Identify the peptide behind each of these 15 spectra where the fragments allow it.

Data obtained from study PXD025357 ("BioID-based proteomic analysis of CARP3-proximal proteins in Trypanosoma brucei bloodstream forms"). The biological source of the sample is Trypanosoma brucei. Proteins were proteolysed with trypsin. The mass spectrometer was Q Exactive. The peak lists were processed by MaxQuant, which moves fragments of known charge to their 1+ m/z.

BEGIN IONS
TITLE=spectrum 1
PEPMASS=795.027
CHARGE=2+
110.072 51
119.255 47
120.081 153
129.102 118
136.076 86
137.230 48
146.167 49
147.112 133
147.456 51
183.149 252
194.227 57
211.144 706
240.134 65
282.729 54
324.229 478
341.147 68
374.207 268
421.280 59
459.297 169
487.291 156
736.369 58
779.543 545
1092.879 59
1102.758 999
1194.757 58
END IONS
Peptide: LPLYPLLPPLLLVK - 0.90
Elemental formula: C82H137N15O16
Intensity explained: 83%
Peak annotations:
129.102  y1-18
136.076  imm Y
147.112  y1
183.149  a2
211.144  b2
324.229  b3
374.207  internal PLY
421.280  internal PLLP
459.297  a4
487.291  b4
779.543  y7
1102.758  y10

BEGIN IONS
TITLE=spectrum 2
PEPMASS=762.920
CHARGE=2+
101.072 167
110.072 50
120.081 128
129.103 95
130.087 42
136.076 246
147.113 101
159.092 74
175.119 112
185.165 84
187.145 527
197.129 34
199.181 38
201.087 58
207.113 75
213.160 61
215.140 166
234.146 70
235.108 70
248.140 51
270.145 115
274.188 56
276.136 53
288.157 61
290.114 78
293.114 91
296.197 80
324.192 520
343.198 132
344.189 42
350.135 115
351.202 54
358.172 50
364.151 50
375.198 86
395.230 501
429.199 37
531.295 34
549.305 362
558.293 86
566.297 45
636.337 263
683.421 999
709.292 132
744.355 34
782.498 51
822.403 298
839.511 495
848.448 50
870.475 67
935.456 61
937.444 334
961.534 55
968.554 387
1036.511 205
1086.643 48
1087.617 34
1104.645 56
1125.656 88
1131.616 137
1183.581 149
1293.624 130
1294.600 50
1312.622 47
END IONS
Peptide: EAIDLISHLIADSK - 0.55
Peak annotations:
110.072  imm H
129.103  y1-18
130.087  y1-17
147.113  y1
201.087  b2
234.146  y2
429.199  b4
870.475  y8
1087.617  b10-18

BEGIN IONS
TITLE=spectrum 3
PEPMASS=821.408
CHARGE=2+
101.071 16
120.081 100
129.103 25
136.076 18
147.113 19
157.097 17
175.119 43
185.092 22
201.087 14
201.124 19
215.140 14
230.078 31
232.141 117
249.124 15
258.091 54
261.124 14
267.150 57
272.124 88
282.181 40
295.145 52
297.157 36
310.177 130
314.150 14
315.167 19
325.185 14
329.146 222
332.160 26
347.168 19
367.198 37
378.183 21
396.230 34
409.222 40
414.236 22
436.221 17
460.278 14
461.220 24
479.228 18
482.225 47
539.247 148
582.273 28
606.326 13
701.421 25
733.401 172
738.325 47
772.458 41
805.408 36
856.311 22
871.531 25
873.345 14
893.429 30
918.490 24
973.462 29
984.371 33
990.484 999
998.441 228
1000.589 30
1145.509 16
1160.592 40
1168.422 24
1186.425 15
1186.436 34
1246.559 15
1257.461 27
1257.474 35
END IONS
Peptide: [-17.0265]-QVVGDGLPC[+57.0215]PNLSFR - 0.99
Elemental formula: C72H112N20O22S
Intensity explained: 66%
Peak annotations:
101.071  imm Q
120.081  imm F
129.103  internal VG-28
157.097  internal VG
175.119  y1
201.124  internal LS
230.078  internal GDG
258.091  internal PC[+57.0215]
272.124  internal VGD
282.181  a3
297.157  internal NLS-18
310.177  b3
315.167  internal NLS
325.185  internal PNL
329.146  internal VGDG
367.198  b4
409.222  y3
482.225  b5
539.247  b6
582.273  internal PC[+57.0215]PNL
733.401  y6
893.429  y7
973.462  y8-17
990.484  y8
1160.592  y10

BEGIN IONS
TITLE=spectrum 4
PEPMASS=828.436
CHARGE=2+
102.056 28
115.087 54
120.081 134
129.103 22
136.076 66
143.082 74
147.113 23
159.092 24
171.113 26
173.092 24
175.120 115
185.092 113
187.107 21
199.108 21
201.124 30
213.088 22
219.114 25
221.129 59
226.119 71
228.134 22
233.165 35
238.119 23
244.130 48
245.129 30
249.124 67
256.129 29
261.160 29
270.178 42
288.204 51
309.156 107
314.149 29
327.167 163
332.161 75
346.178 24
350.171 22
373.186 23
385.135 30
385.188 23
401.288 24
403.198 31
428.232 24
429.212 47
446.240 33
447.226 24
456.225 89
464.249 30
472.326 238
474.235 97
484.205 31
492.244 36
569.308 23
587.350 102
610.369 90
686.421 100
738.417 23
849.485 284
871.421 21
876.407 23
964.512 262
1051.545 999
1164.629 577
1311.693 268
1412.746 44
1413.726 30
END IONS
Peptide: AATTFLSDYVDALLR - 0.99
Elemental formula: C75H118N18O24
Intensity explained: 78%
Peak annotations:
115.087  a2
120.081  imm F
136.076  imm Y
143.082  b2
173.092  internal AT
175.120  y1
201.124  internal LS
221.129  internal TF-28
226.119  b3-18
233.165  internal FL-28
244.130  b3
249.124  internal TF
261.160  internal FL
288.204  y2
327.167  b4-18
332.161  internal TTF-18
350.171  internal TTF
401.288  y3
464.249  a5
472.326  y4
474.235  b5-18
492.244  b5
587.350  y5
686.421  y6
849.485  y7
964.512  y8
1051.545  y9
1164.629  y10
1311.693  y11
1412.746  y12

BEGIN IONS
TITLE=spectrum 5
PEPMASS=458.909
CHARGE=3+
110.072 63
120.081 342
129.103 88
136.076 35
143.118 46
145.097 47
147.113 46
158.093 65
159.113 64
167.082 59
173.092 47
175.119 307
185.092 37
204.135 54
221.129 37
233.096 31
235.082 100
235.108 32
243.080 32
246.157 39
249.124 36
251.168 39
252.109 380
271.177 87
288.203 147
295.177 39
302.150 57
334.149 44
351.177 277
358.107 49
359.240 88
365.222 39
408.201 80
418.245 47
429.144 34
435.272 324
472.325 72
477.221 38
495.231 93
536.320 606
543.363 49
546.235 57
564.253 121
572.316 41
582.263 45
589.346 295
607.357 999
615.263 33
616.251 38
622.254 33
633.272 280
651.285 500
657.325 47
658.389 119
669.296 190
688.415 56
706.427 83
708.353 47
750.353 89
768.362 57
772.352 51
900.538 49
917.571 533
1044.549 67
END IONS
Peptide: NHVGSSSVATFLR - 0.99
Elemental formula: C59H95N19O19
Intensity explained: 70%
Peak annotations:
110.072  imm H
120.081  imm F
145.097  internal AT-28
158.093  y1-17
173.092  internal AT
175.119  y1
221.129  internal TF-28
235.082  b2-17
249.124  internal TF
252.109  b2
271.177  y2-17
288.203  y2
295.177  y5-18^2+
334.149  b3-17
351.177  b3
408.201  b4
418.245  y3-17
435.272  y3
477.221  b5-18
495.231  b5
536.320  y4
564.253  b6-18
582.263  b6
589.346  y5-18
607.357  y5
651.285  b7-18
669.296  b7
688.415  y6-18
706.427  y6
750.353  b8-18
768.362  b8

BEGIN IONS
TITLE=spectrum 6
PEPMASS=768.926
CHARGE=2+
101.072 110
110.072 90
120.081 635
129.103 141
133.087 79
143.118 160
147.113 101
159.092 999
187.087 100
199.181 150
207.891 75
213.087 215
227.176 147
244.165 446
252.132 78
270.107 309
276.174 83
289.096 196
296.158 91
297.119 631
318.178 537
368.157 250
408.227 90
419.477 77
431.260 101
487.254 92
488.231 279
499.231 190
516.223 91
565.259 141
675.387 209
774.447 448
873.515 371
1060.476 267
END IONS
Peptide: [-17.0265]-QLAGPDVVVMLIGNK - 0.99
Elemental formula: C69H117N17O20S
Intensity explained: 32%
Peak annotations:
101.072  imm Q
129.103  y1-18
147.113  y1
270.107  internal GPD
296.158  b3
318.178  y3
431.260  y4
565.259  b6
675.387  y6
774.447  y7
873.515  y8

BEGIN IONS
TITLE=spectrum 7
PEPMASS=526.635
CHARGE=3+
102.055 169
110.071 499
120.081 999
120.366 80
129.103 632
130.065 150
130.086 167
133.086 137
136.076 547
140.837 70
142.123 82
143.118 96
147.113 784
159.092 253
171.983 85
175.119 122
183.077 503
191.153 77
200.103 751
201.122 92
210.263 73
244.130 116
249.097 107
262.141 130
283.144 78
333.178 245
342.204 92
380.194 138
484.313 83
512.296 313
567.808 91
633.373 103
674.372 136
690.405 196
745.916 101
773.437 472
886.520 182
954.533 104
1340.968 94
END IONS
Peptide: AQLLEHLVELVADK - 0.99
Elemental formula: C71H120N18O22
Intensity explained: 59%
Peak annotations:
102.055  imm E
110.071  imm H
129.103  y1-18
130.086  y1-17
147.113  y1
183.077  b2-17
200.103  b2
244.130  y2-18
262.141  y2
333.178  y3
342.204  internal LVE
380.194  internal LEH
512.296  y9^2+
567.808  y10-18^2+
674.372  y6
773.437  y7
886.520  y8

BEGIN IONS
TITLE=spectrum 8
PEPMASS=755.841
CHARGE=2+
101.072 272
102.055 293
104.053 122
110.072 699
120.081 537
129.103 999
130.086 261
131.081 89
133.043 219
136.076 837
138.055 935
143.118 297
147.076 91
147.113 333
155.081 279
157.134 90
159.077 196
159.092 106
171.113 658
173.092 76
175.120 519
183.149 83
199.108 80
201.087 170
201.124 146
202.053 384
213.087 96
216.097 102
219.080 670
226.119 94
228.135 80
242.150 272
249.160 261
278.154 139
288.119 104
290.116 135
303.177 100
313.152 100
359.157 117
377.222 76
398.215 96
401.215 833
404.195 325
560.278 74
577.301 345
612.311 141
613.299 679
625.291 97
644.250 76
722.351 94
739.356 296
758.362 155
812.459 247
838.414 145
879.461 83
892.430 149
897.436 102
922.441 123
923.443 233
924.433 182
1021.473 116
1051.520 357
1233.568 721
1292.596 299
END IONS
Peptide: AM[+15.9949]AEAESVEAEVMK - 0.99
Elemental formula: C61H103N15O25S2
Intensity explained: 26%
Peak annotations:
102.055  imm E
104.053  imm M
129.103  y1-18
130.086  y1-17
147.113  y1
155.081  b2-64
219.080  b2
226.119  b3-64
278.154  y2
290.116  b3
377.222  y3
560.278  y5-17
577.301  y5
892.430  y8
1021.473  y9
1292.596  y12

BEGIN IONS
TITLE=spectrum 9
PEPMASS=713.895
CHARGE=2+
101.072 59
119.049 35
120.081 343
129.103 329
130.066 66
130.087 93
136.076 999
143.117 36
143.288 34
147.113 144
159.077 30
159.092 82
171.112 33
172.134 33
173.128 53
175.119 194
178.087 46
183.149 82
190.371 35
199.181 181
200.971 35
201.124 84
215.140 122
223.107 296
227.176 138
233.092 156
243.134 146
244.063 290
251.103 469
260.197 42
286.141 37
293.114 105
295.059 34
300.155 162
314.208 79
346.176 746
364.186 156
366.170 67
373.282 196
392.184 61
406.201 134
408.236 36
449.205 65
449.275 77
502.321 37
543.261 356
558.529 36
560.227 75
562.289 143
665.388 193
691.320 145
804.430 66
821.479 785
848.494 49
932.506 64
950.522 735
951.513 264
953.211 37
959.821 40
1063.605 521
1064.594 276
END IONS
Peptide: YSIIEGVYELLK - 0.99
Elemental formula: C68H107N13O20
Intensity explained: 70%
Peak annotations:
129.103  y1-18
130.087  y1-17
136.076  imm Y
147.113  y1
173.128  internal SI-28
199.181  internal II-28
201.124  internal SI
215.140  internal IE-28
223.107  a2
227.176  internal II
233.092  b2-18
243.134  internal IE
251.103  b2
260.197  y2
286.141  internal EGV
293.114  internal YE
300.155  internal IEG
314.208  internal SII
346.176  b3-18
364.186  b3
373.282  y3
392.184  internal VYE
406.201  internal YEL
449.205  internal EGVY
502.321  y4
665.388  y5
821.479  y7
932.506  y8-18
950.522  y8
1063.605  y9

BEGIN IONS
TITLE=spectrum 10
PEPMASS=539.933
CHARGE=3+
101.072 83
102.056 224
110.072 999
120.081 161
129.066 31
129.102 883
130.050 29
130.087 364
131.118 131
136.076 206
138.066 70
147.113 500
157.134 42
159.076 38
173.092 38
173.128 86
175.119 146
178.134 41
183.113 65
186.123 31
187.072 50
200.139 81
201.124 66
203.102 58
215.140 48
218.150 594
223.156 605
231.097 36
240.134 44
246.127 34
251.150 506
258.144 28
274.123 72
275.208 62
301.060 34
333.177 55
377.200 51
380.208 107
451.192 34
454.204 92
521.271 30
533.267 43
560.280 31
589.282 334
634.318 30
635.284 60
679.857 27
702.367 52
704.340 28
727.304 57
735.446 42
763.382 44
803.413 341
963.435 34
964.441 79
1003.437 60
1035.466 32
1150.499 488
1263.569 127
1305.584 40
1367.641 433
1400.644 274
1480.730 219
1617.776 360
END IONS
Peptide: HLFTDRDVTAEDAK - 0.90
Elemental formula: C69H108N20O25
Intensity explained: 61%
Peak annotations:
102.056  imm E
110.072  imm H
120.081  imm F
129.102  y1-18
130.087  y1-17
147.113  y1
159.076  internal DA-28
173.092  internal TA
187.072  internal DA
200.139  y2-18
201.124  y2-17
218.150  y2
223.156  a2
251.150  b2
333.177  y3
380.208  b3-18
1367.641  y12
1400.644  b12
1480.730  y13

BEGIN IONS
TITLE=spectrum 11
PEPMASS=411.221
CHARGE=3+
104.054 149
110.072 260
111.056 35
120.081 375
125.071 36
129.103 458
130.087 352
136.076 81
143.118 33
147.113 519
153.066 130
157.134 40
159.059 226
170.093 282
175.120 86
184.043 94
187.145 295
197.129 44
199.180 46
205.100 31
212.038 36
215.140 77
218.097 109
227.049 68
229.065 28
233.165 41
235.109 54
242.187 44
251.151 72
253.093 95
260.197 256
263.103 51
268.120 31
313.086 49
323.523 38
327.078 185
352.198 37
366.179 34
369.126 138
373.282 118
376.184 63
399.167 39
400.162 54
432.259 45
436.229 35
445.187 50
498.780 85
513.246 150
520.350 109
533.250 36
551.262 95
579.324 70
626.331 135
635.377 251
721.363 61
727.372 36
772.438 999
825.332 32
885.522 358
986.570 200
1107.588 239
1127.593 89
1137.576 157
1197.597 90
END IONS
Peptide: NMTLHDFLLK - 0.99
Elemental formula: C56H90N14O15S
Intensity explained: 65%
Peak annotations:
104.054  imm M
110.072  imm H
120.081  imm F
129.103  y1-18
130.087  y1-17
147.113  y1
187.145  y3^2+
197.129  internal TL-18
215.140  internal TL
218.097  a2
229.065  b2-17
235.109  internal DF-28
242.187  y2-18
251.151  internal LH
253.093  internal HD
260.197  y2
263.103  internal DF
352.198  internal TLH
366.179  internal LHD
373.282  y3
376.184  internal DFL
400.162  internal HDF
513.246  internal LHDF
520.350  y4
635.377  y5
772.438  y6
885.522  y7
986.570  y8

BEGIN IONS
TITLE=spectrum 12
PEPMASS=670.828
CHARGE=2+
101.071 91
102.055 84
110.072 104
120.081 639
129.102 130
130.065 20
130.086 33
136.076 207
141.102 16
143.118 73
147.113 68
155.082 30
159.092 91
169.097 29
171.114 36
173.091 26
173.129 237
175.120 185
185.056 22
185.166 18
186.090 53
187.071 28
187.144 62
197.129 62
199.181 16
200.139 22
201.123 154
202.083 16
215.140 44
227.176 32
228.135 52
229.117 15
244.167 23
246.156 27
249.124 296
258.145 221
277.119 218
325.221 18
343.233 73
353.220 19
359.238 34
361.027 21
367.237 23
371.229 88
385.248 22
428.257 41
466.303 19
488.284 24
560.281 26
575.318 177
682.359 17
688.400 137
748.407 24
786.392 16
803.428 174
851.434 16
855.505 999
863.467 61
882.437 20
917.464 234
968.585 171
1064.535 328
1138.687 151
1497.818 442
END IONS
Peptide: FEFNDLSEIAR - 0.99
Elemental formula: C60H89N15O20
Intensity explained: 38%
Peak annotations:
102.055  imm E
120.081  imm F
175.120  y1
246.156  y2
249.124  a2
277.119  b2
359.238  y3
488.284  y4
575.318  y5
688.400  y6
786.392  y7-17
803.428  y7
917.464  y8
1064.535  y9

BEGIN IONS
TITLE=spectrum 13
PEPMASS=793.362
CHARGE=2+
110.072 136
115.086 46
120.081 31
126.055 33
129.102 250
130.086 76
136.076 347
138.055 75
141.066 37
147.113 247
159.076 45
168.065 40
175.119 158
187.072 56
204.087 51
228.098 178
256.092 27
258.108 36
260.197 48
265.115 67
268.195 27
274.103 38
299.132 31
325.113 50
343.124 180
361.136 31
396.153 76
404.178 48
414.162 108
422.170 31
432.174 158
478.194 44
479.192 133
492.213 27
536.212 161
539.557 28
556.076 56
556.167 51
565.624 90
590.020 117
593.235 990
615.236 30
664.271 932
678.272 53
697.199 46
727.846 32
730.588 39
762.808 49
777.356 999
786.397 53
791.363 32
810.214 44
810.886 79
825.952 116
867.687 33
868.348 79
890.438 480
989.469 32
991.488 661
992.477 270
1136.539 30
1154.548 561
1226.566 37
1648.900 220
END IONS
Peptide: ADSSAYTIIAGGGC[+57.0215]DK - 0.99
Elemental formula: C65H104N18O26S
Intensity explained: 71%
Peak annotations:
129.102  y1-18
130.086  y1-17
136.076  imm Y
147.113  y1
159.076  a2
187.072  b2
256.092  b3-18
274.103  b3
343.124  b4-18
361.136  b4
404.178  a5
414.162  b5-18
422.170  y3
432.174  b5
479.192  y4
536.212  y5
593.235  y6
664.271  y7
678.272  b7-18
777.356  y8
791.363  b8-18
890.438  y9
991.488  y10
1136.539  y11-18
1154.548  y11

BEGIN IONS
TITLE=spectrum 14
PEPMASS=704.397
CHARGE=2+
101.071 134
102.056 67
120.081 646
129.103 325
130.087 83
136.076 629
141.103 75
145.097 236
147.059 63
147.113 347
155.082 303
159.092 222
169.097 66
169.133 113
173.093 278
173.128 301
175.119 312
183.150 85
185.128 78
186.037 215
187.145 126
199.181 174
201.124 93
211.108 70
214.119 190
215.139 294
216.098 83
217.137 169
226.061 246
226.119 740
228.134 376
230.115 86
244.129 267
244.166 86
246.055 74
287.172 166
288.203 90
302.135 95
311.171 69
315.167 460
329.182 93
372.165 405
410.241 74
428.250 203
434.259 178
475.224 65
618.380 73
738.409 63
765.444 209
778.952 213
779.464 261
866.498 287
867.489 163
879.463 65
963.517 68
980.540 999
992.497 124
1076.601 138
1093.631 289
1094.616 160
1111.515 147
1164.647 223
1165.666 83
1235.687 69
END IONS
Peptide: ATAALNTFLASSLK - 0.99
Elemental formula: C63H106N16O20
Intensity explained: 59%
Peak annotations:
120.081  imm F
129.103  y1-18
130.087  y1-17
145.097  a2
147.113  y1
155.082  b2-18
173.093  b2
173.128  internal SL-28
185.128  internal AL
201.124  internal SL
216.098  internal NT
226.119  b3-18
228.134  internal LN
244.129  b3
287.172  a4
311.171  internal LNT-18
315.167  b4
329.182  internal LNT
410.241  b5-18
428.250  b5
434.259  y4
618.380  y6
765.444  y7
866.498  y8
963.517  y9-17
980.540  y9
1076.601  y10-17
1093.631  y10
1164.647  y11
1235.687  y12

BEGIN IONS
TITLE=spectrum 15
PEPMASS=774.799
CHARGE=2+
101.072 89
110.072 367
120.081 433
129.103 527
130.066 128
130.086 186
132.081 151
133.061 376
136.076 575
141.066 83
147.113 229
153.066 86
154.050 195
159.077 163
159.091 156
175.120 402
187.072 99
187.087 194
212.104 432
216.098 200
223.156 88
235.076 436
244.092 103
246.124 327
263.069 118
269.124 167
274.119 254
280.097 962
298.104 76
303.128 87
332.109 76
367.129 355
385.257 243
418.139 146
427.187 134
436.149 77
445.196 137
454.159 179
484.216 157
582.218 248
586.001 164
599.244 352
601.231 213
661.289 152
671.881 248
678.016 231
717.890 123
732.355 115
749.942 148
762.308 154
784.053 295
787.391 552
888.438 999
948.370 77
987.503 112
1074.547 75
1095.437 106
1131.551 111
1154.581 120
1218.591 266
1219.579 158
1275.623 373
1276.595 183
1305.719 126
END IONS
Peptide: ADPNGSQDYFSSM[+15.9949]N - 0.90
Elemental formula: C63H89N17O27S
Intensity explained: 32%
Peak annotations:
101.072  imm Q
120.081  imm F
133.061  y1
136.076  imm Y
159.077  a2
187.072  b2
216.098  y2-64
263.069  y2-17
269.124  internal PNG
280.097  y2
303.128  y3-64
367.129  y3
436.149  y4-18
454.159  y4
484.216  internal PNGSQ
599.244  internal PNGSQD
601.231  y5
948.370  b9
1095.437  b10